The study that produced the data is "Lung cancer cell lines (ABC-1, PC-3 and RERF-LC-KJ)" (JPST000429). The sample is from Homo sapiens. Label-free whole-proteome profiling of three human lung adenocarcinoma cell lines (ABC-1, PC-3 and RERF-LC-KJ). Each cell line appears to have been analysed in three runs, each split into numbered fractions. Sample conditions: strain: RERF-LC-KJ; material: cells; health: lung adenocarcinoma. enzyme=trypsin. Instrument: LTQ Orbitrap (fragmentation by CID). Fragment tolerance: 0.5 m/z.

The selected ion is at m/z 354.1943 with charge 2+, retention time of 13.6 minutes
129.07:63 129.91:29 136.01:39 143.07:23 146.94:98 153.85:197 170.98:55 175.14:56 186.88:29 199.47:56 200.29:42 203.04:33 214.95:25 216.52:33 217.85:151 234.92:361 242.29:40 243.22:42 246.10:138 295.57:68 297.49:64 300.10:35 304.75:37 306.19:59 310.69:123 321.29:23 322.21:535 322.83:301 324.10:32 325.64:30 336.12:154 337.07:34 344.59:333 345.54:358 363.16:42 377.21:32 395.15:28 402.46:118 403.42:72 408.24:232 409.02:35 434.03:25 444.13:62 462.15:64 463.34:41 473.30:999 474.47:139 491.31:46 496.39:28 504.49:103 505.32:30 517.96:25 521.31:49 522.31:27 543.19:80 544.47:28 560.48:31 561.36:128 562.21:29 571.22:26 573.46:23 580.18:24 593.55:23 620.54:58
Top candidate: SM(+15.99)AGVVK (near certain)
Modifications: oxidation on M2; Elemental formula: C29H54N8O10S; Monoisotopic mass: 706.3684 Da; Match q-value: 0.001; Protein: Charged multivesicular body protein 1b (CHMP1B, Q7LBR1); Position in protein: 91-97; Taxon: Homo sapiens; Neutral mass: 706.374 Da; Order not fixed by the main ion series: none
Peak identities: 146.94 y1 | 234.92 b2 | 246.10 y2 | 306.19 b3 | 310.69 y6²⁺ | 345.54 p-H2O²⁺ | 363.16 b4 | 402.46 y4 | 462.15 b5 | 473.30 y5 | 474.47 y5 iso1 | 561.36 b6 | 562.21 b6 iso1